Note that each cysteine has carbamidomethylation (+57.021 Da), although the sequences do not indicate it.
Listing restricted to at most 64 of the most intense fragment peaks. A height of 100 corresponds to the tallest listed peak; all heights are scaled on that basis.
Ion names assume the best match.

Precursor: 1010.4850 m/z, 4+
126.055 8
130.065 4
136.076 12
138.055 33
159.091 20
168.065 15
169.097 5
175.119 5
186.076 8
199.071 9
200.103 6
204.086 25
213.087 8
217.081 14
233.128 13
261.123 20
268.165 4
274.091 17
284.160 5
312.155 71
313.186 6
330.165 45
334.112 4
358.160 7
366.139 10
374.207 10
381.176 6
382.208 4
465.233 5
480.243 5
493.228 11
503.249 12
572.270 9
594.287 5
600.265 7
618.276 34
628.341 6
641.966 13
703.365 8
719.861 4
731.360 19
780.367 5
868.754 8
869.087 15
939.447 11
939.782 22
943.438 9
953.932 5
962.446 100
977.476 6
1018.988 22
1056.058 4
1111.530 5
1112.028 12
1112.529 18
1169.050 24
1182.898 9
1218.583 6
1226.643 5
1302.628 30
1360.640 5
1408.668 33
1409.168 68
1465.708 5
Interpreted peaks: immonium Y = 136.076 | immonium W = 159.091 | int(PA) = 169.097 | y(1) = 175.119 | b(2)-H2O = 199.071 | int(PD) = 213.087 | b(2) = 217.081 | int(YP-CO) = 233.128 | int(YP) = 261.123 | int(PAV) = 268.165 | b(3)-H2O = 312.155 | b(3) = 330.165 | int(LED) = 358.160 | int(LYP) = 374.207 | int(PDPA) = 381.176 | int(PAVN) = 382.208 | a(4) = 465.233 | y(12)+++ = 480.243 | b(4) = 493.228 | int(PYLE) = 503.249 | b(5)-H2O = 572.270 | int(PDPAVN) = 594.287 | int(PYLED) = 618.276 | y(5) = 628.341 | y(16)+++ = 641.966 | y(12)++ = 719.861 | int(PYLEDI) = 731.360 | y(22)+++ = 868.754 | y(22)+++ iso1 = 869.087 | y(24)+++ = 939.447 | y(24)+++ iso1 = 939.782 | y(16)-NH3++ = 953.932 | y(16)++ = 962.446 | y(17)++ = 1018.988 | y(18)++ = 1112.028 | y(18)++ iso1 = 1112.529 | y(19)++ = 1169.050 | y(30)+++ = 1182.898 | y(20)++ = 1218.583 | y(10) = 1226.643 | y(22)++ = 1302.628 | y(24)++ = 1408.668 | y(24)++ iso1 = 1409.168
Leading candidate: DTLYPYLEDIPDPAVNWIPCNNPDRFGHTPVQER
Confidence in the match: good, 90%
Mods: only the fixed ones | Theoretical neutral mass: 4037.9007 Da | Error: +2.5 ppm | Intensity explained: 80% | Cleavages seen: 14 of 33 | Observed mass: 4037.911 Da | Residues the ladder does not order: D1-T2, P5-I10, P11-D12, P13-A14, P19-N22, P23-D24, R25-T29, P30-E33

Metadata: The analysed material came from Equus caballus. Conditions of this sample: material: pregnant mare serum gonadotropin product; product: company D. enzyme=trypsin. The mass spectrometer used for acquisition was Q Exactive.